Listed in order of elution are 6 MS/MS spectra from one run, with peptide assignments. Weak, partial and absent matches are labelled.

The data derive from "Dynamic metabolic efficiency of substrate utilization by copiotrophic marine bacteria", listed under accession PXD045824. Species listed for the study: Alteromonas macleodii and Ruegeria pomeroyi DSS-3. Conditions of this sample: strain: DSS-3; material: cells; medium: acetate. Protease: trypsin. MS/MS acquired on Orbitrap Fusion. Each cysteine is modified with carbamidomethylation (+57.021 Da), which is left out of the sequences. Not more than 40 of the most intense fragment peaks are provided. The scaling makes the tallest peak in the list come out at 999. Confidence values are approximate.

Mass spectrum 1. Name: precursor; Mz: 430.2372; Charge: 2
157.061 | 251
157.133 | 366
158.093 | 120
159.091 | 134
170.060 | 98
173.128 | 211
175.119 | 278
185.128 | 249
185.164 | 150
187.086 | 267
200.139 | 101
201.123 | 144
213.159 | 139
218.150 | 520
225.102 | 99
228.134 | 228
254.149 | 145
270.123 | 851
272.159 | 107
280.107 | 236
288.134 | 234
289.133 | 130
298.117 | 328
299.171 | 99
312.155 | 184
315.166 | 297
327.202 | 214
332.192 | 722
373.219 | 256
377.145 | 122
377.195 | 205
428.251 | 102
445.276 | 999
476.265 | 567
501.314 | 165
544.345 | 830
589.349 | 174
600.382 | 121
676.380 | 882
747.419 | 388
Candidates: {"EWVLNAK": 0.90}
Modifications: none
Calculated monoisotopic mass: 858.4600 Da
Precursor mass error: -0.1 ppm
What each peak is:
159.091  W immonium
200.139  y2-H2O
201.123  y2-NH3
218.150  y2
288.134  a2
298.117  b2-H2O
299.171  int LNA
315.166  y3-NH3
327.202  int VLN
332.192  y3
428.251  y4-NH3
445.276  y4
544.345  y5
Apparently also in the isolation window: LASIVAMR (2+), giving y1 175.119, b2 185.128, b3 272.159, y3 377.195, y4 476.265, y5 589.349, y6 676.380, y7 747.419

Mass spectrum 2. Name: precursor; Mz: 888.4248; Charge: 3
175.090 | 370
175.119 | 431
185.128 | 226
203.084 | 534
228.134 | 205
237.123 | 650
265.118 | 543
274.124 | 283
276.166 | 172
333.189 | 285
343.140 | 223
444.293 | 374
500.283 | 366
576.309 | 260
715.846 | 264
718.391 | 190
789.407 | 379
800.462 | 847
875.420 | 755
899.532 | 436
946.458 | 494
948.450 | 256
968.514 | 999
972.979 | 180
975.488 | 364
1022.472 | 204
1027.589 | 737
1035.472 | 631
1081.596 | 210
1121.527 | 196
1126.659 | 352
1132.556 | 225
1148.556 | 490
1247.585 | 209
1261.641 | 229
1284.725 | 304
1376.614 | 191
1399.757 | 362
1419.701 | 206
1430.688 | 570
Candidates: not identified
Part of the spectrum fits: MAASAADVINLDLEDSVAPSDKDSAR (3+), giving y1 175.119, b2 203.084, b3 274.124, y3 333.189, y5 576.309, y8 875.420, y9 946.458, y11 1132.556, y12 1247.585

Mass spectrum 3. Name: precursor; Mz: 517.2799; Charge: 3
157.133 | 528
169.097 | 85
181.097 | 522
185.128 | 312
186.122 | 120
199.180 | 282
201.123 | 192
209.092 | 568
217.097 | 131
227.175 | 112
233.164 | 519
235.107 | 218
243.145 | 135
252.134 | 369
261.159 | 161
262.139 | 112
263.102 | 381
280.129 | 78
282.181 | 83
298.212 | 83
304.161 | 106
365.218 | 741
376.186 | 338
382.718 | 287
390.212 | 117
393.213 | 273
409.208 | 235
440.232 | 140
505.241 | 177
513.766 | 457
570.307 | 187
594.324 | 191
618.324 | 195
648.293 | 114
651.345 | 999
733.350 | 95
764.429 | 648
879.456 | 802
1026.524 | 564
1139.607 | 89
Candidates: none found

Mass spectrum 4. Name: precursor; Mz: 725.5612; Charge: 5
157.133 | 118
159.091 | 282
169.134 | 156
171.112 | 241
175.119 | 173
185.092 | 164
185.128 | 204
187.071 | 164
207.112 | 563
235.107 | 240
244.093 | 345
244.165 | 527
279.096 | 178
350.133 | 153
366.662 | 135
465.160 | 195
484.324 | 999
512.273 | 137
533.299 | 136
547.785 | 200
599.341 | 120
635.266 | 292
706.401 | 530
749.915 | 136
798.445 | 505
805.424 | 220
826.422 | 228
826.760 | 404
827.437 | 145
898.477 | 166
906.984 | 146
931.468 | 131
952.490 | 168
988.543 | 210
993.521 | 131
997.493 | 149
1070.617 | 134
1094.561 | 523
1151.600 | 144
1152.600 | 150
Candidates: not identified

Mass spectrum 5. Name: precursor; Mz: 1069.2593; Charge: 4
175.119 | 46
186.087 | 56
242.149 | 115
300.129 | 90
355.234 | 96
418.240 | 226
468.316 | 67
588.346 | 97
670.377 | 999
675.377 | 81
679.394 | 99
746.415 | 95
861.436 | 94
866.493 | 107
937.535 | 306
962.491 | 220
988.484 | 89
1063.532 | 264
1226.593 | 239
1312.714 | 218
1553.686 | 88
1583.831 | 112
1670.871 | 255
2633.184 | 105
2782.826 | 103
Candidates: unknown

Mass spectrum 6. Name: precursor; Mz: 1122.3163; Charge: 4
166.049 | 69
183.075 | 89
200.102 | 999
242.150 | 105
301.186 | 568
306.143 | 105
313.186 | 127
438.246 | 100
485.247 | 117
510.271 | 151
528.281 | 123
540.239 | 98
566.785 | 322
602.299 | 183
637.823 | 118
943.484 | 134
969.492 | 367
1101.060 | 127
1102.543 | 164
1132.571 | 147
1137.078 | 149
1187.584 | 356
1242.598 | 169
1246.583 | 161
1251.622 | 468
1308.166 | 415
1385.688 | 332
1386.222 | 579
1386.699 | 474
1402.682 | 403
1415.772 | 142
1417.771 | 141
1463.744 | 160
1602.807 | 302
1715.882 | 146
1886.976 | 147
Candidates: not identified